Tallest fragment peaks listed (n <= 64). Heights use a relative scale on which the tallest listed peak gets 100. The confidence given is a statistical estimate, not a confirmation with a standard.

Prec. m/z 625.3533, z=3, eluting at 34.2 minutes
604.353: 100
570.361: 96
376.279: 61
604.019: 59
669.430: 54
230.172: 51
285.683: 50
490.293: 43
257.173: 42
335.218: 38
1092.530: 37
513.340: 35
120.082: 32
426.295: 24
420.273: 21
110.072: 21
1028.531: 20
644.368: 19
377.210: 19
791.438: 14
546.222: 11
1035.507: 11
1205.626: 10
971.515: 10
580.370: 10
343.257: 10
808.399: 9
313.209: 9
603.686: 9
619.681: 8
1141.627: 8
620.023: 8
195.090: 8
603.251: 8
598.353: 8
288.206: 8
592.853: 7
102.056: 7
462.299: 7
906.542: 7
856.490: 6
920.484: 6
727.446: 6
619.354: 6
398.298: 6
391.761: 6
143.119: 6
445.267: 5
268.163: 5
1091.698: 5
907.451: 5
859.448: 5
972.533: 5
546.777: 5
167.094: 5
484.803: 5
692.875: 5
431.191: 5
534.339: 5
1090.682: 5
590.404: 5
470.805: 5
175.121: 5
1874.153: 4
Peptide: [+229.1629]-M[+15.9949]IPGFEDGIVGHK[+229.1629] (99%)
Modified residues: a TMT 6/10/11-plex tag on the N-terminus, oxidation on M1 and a TMT 6/10/11-plex tag on K13
Chemical formula: C79[13C]8H138N18[15N]2O23S
Error: +11.0 ppm
Explained intensity: 83%
Bond coverage: 11 of 12
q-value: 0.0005
Observed mass: 1873.038 Da
Order not shown by the fragments: P3-G4
Interpreted peaks:
604.353	prec-64(3+) M+1
570.361	y3
376.279	y1
604.019	prec-64(3+)
669.430	y4
230.172	whole tag
285.683	y3(2+)
490.293	b2
257.173	y2(2+)
335.218	y4(2+)
1092.530	b8
513.340	y2
120.082	imm. F
426.295	b2-64
420.273	y6(2+)
110.072	imm. H
1028.531	b8-64
644.368	b4
377.210	b1
791.438	b5
546.222	internal PGFED
1035.507	b7
1205.626	b9
971.515	b7-64
580.370	b4-64
619.681	prec-17(3+)
195.090	internal GH
102.056	imm. E
462.299	a2
920.484	b6
619.354	prec-18(3+)
391.761	y5(2+)
167.094	internal GH-28
692.875	y11(2+)

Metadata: For digestion, trypsin was used. Dissociation method: HCD.